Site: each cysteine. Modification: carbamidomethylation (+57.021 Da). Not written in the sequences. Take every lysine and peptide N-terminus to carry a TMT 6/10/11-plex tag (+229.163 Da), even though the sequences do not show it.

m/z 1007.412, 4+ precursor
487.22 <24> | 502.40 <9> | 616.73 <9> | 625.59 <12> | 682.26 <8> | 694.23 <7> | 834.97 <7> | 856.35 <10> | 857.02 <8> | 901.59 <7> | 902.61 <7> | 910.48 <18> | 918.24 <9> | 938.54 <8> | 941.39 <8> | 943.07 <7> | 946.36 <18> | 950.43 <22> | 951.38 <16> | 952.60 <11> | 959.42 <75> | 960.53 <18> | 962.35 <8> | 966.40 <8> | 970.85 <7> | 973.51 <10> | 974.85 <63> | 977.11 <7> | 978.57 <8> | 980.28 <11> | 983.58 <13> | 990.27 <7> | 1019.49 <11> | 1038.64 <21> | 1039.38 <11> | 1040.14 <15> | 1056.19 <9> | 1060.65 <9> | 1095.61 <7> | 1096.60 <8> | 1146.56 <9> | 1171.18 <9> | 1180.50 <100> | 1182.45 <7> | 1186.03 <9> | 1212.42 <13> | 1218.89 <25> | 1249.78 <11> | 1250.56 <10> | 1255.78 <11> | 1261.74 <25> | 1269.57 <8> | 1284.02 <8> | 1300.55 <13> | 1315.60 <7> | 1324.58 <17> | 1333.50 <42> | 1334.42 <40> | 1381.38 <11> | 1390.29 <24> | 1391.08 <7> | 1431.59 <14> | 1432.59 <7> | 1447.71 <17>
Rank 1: DLGHPVEEEDES[Phospho]GDQEDDDDEIDDGDKDQDI 90%
Backbone bonds with an ion: 4 of 30; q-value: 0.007; Source protein: General vesicular transport factor p115 (Uso1, Q9Z1Z0); Observed mass: 4025.619 Da; Order not fixed by the main ion series: D1-E16, D17-I22, D26-I31
Fragment matches: 487.22 -> a3, 625.59 -> y9^2, 959.42 -> b7-18, 960.53 -> b7-18 iso1, 962.35 -> y6, 1019.49 -> y7, 1038.64 -> b16^2, 1249.78 -> y9, 1284.02 -> b21-98^2

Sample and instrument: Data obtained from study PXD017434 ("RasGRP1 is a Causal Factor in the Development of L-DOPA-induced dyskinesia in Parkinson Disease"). Sampled organism(s): Mus musculus. The digest was prepared with trypsin. MS2 spectra: CID, acquired on Orbitrap Fusion. Expect fragment mass errors of up to 0.5 m/z.